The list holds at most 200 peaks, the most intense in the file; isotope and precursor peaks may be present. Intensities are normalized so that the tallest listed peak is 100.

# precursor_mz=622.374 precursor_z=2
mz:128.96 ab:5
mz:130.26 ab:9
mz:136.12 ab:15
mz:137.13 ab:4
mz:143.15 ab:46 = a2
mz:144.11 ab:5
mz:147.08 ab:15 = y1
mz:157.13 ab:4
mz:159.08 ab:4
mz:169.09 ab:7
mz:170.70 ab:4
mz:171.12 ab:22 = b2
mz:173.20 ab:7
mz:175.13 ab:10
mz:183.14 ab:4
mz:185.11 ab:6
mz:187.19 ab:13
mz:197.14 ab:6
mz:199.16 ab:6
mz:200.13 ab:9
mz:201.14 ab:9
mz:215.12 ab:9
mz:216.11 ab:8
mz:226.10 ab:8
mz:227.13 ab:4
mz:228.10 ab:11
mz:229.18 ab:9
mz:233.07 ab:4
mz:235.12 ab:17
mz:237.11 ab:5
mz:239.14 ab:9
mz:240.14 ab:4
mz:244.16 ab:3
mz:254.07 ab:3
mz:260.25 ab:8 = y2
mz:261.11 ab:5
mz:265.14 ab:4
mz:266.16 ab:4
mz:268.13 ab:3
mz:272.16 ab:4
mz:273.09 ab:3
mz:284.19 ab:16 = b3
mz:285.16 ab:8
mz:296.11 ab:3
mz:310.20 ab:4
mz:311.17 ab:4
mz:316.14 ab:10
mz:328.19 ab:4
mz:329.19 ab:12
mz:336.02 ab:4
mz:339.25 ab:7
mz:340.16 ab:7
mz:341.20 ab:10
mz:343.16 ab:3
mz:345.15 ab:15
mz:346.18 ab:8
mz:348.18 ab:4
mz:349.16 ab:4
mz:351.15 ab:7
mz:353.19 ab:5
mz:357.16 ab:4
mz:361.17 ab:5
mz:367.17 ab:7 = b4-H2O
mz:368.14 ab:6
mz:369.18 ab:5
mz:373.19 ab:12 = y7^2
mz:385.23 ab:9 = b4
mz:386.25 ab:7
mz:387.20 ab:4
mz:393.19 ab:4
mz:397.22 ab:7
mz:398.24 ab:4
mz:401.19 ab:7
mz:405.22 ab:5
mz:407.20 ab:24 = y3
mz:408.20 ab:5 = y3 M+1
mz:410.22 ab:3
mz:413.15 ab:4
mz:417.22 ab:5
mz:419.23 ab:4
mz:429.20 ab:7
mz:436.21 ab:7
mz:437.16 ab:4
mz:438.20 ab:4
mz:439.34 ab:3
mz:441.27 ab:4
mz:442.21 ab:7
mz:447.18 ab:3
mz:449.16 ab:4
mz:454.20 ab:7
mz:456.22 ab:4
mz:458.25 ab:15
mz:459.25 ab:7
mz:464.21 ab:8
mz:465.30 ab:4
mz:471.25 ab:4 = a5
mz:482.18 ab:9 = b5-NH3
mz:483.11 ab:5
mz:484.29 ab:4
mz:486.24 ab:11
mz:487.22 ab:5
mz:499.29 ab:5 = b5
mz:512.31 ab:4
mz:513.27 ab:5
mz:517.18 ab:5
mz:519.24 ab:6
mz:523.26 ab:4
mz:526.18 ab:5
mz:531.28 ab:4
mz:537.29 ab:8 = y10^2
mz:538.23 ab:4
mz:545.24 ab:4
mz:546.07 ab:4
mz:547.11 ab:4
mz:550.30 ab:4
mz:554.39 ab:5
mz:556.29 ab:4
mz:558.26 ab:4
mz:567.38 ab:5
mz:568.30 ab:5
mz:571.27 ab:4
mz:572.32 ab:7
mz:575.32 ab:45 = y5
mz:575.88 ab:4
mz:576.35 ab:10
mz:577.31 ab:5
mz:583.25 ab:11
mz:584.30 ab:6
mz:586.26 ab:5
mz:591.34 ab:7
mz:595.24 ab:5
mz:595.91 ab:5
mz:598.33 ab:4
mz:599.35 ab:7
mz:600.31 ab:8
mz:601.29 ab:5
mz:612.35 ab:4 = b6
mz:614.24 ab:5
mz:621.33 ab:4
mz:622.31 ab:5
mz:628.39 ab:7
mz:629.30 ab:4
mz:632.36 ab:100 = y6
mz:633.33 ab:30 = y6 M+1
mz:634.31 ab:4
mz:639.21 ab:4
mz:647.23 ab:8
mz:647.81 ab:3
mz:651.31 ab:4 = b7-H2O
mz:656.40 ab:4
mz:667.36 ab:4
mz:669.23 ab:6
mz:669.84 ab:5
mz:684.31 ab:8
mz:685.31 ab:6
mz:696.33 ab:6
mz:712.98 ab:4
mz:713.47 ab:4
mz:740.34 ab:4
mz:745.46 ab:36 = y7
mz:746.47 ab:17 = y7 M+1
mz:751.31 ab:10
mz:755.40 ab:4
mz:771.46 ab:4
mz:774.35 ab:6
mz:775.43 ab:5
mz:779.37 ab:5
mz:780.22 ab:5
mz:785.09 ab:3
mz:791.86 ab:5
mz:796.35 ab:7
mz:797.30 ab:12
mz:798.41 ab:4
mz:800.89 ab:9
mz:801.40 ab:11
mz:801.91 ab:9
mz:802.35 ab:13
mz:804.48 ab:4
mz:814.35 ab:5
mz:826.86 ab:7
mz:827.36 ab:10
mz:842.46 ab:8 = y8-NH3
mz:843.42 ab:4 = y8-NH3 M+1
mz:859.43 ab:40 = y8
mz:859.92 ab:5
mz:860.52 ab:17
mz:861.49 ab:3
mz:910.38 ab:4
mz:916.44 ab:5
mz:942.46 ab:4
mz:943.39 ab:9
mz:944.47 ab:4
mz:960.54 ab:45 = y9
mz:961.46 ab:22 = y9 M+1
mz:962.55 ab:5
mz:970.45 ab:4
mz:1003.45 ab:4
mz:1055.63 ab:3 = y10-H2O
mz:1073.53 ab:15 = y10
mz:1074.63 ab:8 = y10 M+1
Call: GILTNLGPAFIK
How sure: confident
Modifications: none
Calculated mass: 1242.7336 Da
Share of listed intensity explained: 36%
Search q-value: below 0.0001
Source protein: ABC-1 (Tery_3296, Q10ZC0)
Protein positions: 114-125
Taxon: Trichodesmium erythraeum
Precursor neutral mass: 1242.733 Da

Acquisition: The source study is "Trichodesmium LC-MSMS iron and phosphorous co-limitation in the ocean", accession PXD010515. Derived from Trichodesmium erythraeum IMS101. Recorded for this sample: strain: IMS101. Cleaved with trypsin. Spectra were acquired on Orbitrap Fusion. Fragment tolerance: 0.5 m/z.